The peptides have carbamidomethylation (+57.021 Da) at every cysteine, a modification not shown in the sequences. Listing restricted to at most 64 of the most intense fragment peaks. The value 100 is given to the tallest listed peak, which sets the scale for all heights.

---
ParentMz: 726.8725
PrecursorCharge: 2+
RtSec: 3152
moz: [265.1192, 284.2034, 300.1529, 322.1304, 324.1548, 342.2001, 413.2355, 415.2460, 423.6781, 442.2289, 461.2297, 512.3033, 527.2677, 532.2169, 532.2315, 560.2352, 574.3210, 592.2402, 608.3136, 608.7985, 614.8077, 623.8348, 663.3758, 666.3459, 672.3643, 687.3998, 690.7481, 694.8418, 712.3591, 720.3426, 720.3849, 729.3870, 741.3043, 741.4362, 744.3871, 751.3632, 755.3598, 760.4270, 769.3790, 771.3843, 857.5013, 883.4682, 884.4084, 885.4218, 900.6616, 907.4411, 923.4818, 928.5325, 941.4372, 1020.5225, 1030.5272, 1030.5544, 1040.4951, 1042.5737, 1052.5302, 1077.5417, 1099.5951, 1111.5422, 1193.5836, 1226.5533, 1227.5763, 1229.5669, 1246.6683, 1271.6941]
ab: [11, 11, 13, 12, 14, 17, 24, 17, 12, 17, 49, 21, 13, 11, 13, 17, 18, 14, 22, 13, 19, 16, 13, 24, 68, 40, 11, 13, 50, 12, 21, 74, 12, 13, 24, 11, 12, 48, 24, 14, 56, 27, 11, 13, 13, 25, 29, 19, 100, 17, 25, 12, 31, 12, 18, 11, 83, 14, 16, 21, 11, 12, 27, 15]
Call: LLDAVGEFGTFQR - more likely than not
Labelled peaks: y_5 at 608.3136; y_8 at 941.4372; y_10 at 1111.5422; b_3 at 342.2001; b_4 at 413.2355; b_5 at 512.3033

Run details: The study asks how antifreeze protein III (AFP III) protects cynomolgus macaque sperm during cryopreservation. Sperm proteomes of three groups were compared: fresh sperm, sperm frozen-thawed without AFP III, and sperm frozen-thawed with 0.1 µg/ml AFP III. The sample: organism: Macaca fascicularis; material: sperm. Digestion: trypsin. The instrument was timsTOF Pro.